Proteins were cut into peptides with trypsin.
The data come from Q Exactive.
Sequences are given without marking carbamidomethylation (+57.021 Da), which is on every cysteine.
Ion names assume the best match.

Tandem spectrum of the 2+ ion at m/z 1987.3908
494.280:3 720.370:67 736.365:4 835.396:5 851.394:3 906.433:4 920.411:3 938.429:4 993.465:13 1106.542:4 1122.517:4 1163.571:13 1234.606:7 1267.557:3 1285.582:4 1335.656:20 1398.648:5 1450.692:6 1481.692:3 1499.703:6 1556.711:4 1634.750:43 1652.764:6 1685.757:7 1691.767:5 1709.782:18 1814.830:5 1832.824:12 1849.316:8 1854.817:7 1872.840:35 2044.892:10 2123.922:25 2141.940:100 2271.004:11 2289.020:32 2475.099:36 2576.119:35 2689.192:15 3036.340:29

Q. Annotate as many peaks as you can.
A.
| m/z | ion |
|---|---|
| 494.280 | y4 |
| 720.370 | y6 |
| 835.396 | y7 |
| 906.433 | y8 |
| 993.465 | y9 |
| 1106.542 | y10 |
| 1163.571 | y11 |
| 1234.606 | y12 |
| 1335.656 | y13 |
| 1450.692 | y14 |
| 1652.764 | y15 |
| 1709.782 | y16 |
| 1872.840 | y17 |
| 2044.892 | y19 |
| 2141.940 | y20 |
| 2289.020 | y21 |
| 2475.099 | y23 |
| 2576.119 | y24 |
| 2689.192 | y25 |
| 3036.340 | y28 |
| 1849.316 | y35^2 |
| 851.394 | b8 |
| 938.429 | b9 |
| 1122.517 | b11 |
| 1285.582 | b12 |
| 1398.648 | b13 |
| 1499.703 | b14 |
| 1556.711 | b15 |
| 1685.757 | b16 |
| 1832.824 | b17 |
| 1634.750 | y15-18 |
| 1691.767 | y16-18 |
| 1854.817 | y17-18 |
| 2123.922 | y20-18 |
| 2271.004 | y21-18 |
| 920.411 | b9-18 |
| 1267.557 | b12-18 |
| 1481.692 | b14-18 |
| 1814.830 | b17-18 |

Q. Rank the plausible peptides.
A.
  YLGPFSGESPSYLTGEFPGDYGW[Oxidation]DTAGLSADPETFAR: fairly high